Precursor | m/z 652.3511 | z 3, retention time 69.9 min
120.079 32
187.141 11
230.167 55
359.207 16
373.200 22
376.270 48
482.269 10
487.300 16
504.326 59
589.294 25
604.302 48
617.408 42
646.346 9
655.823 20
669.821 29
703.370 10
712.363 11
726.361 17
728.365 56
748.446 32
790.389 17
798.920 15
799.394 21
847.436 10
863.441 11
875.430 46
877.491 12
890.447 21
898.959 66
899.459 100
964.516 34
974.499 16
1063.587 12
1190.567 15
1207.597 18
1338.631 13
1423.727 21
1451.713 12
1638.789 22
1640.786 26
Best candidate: (tmt)-ETERFVSEMLQK(tmt) (99%)
Molecular formula: C80[13C]8H145N19[15N]2O26S | Theoretical neutral mass: 1954.0599 Da | Explained intensity: 68% | Bonds covered: 10 of 11 | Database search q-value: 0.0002 | Precursor neutral mass: 1954.031 Da
Explained peaks: y(2) at 504.326, b(4)-17 at 728.365, cleaved tag at 230.167, b(8)(2+) at 604.302, y(1) at 376.270, b(5)-17 at 875.430, y(3) at 617.408, y(6) at 964.516, y(4) at 748.446, F immonium at 120.079, b(9)(2+) at 669.821, b(3) at 589.294, b(4)(2+) at 373.200, a(10) at 1423.727, b(8) at 1207.597, b(10)(2+) at 726.361, b(11)(2+) at 790.389, b(6)-17 at 974.499, y(2)-17 at 487.300, b(1) at 359.207, y(11)(2+) at 798.920, b(8)-17 at 1190.567, b(9) at 1338.631, y(5) at 877.491, b(10) at 1451.713, y(7) at 1063.587, p-18(3+) at 646.346

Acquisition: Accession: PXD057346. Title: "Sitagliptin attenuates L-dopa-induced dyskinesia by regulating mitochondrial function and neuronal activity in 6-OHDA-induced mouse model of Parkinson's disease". Sample: Mus musculus. Recorded for this sample: run type: fraction series; material: striatum; mixed conditions: vehicle + L-dopa and sitagliptin + L-dopa; fraction: fraction 05. Proteolysis: trypsin. The mass spectrometer used was Orbitrap Exploris 240, with HCD as the fragmentation method.